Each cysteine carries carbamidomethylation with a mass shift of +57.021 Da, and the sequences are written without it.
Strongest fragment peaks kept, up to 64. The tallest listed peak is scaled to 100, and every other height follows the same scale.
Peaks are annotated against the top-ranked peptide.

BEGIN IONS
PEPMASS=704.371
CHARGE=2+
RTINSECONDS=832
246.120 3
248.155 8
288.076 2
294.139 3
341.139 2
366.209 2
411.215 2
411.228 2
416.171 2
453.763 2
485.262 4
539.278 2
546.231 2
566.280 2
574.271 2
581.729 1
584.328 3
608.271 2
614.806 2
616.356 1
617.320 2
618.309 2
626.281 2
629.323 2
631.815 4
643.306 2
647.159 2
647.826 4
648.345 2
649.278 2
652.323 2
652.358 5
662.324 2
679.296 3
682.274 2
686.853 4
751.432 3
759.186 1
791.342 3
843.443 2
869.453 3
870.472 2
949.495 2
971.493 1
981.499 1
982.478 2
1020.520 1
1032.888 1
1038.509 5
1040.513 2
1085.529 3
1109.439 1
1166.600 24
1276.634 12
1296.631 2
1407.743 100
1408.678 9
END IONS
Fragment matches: [(411.23, "y3"), (539.28, "y4"), (647.83, "y11++"), (652.36, "y5"), (751.43, "y6"), (981.50, "y8"), (1038.51, "y9"), (1166.60, "y10"), (1276.63, "y11-H2O"), (1407.74, "p")]
Rank 1: IQKGDDVIQYTK (0.99)
Bonds covered: 8 of 11 | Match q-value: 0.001 | Precursor neutral mass: 1406.727 Da | Residues whose order the peaks leave open: Y10-K12

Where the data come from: The peptides come from proteins digested with trypsin.